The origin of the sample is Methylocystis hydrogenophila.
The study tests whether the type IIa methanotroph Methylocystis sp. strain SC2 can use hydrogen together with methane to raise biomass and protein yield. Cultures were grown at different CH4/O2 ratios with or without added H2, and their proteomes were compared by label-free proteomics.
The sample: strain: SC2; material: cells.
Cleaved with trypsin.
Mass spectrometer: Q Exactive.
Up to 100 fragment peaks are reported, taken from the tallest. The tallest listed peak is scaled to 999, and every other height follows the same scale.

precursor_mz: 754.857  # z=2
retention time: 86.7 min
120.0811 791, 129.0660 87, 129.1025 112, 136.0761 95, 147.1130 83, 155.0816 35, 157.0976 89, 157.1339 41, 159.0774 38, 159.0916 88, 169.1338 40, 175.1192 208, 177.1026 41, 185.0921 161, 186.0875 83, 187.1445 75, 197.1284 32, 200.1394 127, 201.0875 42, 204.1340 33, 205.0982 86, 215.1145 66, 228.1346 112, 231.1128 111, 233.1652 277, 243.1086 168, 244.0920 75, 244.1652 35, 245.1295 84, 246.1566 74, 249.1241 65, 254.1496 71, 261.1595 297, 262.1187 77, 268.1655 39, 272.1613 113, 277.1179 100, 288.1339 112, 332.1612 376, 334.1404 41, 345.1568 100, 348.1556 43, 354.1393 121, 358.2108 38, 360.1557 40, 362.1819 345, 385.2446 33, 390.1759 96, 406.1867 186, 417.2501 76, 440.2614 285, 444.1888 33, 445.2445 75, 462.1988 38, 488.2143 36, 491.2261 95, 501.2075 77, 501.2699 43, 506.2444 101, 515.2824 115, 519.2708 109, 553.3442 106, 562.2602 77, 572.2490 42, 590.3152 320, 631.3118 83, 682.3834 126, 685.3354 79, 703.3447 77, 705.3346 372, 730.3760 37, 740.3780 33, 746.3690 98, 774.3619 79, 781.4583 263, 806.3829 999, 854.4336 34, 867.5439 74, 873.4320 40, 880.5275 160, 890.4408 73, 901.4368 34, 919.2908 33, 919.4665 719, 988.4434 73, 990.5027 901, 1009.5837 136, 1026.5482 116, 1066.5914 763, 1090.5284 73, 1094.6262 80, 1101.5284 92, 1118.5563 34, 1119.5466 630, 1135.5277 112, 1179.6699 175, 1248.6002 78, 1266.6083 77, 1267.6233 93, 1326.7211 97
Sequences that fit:
1. GAGGFEALTDALC[+57.0215]AR | 0.99
PTMs: carbamidomethylation on C13
Calculated mass: 1507.7089 Da
Neutral mass: 1507.699 Da
Termini: one end was not made by the enzyme
What each peak is: y7 806.3829, y9 990.5027, immonium F 120.0811, y8 919.4665, y10 1119.5466, y6 705.3346, a5 362.1819, y1 175.1192, y3 406.1867, b4 243.1086, y4 519.2708, int. FE 277.1179, int. ALC[+57.0215] 345.1568, b5 390.1759, y10-H2O 1101.5284, b2 129.0660, int. GF 205.0982, b3 186.0875, b8-H2O 685.3354, y11-H2O 1248.6002, int. GGF 262.1187, b8 703.3447, b6-H2O 501.2075, y11 1266.6083, y2 246.1566, a4 215.1145, int. FE-CO 249.1241, int. FEA 348.1556, b7-H2O 572.2490, int. EA 201.0875, int. GFE 334.1404, int. GF-CO 177.1026